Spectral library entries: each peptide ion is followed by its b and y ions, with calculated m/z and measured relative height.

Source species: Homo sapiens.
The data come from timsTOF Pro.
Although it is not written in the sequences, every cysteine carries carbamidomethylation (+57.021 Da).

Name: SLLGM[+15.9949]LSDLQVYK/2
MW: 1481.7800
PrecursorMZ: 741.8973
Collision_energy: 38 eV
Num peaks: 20
201.123 32 b2
310.176 42 y2
314.207 23 b3
371.229 18 b4
409.245 38 y3
518.264 41 b5
537.303 23 y4
631.348 21 b6
650.387 35 y5
718.380 20 b7
765.414 26 y6
833.407 32 b8
852.446 100 y7
946.491 28 b9
965.530 39 y8
1074.550 10 b10
1112.566 22 y9
1169.587 30 y10
1173.618 18 b11
1282.671 21 y11

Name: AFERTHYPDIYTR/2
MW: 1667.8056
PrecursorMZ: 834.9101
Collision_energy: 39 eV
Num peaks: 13
276.167 67 y2
348.155 86 b3
439.230 80 y3
504.257 44 b4
552.314 69 y4
605.304 27 b5
742.363 35 b6
764.394 74 y6
905.426 68 b7
927.457 100 y7
1064.516 94 y8
1117.506 20 b9
1165.564 68 y9

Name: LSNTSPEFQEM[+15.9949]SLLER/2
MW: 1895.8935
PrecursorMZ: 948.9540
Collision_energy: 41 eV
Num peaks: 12
315.166 100 b3
416.214 56 b4
417.246 24 y3
503.246 43 b5
600.299 38 b6
617.362 51 y5
729.341 54 b7
764.397 39 y6
893.440 30 y7
1021.498 31 y8
1168.567 42 y9
1394.662 12 y11

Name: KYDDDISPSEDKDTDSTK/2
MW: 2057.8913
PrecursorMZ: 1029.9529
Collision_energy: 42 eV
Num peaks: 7
407.193 100 b3
522.219 98 b4
637.246 56 b5
837.362 45 b7
1021.447 83 b9
1222.543 12 y11
1265.517 28 b11

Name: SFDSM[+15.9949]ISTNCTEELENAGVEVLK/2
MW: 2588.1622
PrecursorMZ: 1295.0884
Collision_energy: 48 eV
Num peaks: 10
359.265 57 y3
488.308 85 y4
584.202 17 b5
644.398 61 y6
697.286 81 b6
715.435 49 y7
829.478 88 y8
885.366 100 b8
958.520 62 y9
1518.572 57 b13

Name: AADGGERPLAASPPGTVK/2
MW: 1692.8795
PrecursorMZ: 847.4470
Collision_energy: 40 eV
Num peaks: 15
347.229 41 y3
372.151 56 b5
501.194 72 b6
501.303 38 y5
598.356 100 y6
657.295 62 b7
685.388 38 y7
756.425 49 y8
867.432 9 b9
938.469 19 b10
1009.506 18 b11
1037.599 48 y11
1096.538 63 b12
1448.713 16 b16
1547.781 9 b17

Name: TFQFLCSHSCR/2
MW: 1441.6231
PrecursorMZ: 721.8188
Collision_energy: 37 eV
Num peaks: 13
249.123 34 b2
335.150 44 y2
377.182 97 b3
422.182 18 y3
524.250 18 b4
559.241 38 y4
637.334 12 b5
646.273 59 y5
797.365 9 b6
806.303 100 y6
919.387 38 y7
1066.456 29 y8
1194.514 14 y9

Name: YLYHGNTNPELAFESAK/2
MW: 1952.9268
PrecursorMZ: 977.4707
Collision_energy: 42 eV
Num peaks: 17
305.182 63 y3
434.225 100 y4
440.218 51 b3
577.277 46 b4
581.293 45 y5
634.298 42 b5
652.330 20 y6
748.341 29 b6
765.414 29 y7
849.389 30 b7
963.432 9 b8
991.509 70 y9
1105.552 38 y10
1189.527 34 b10
1302.611 30 b11
1373.648 8 b12
1377.664 23 y13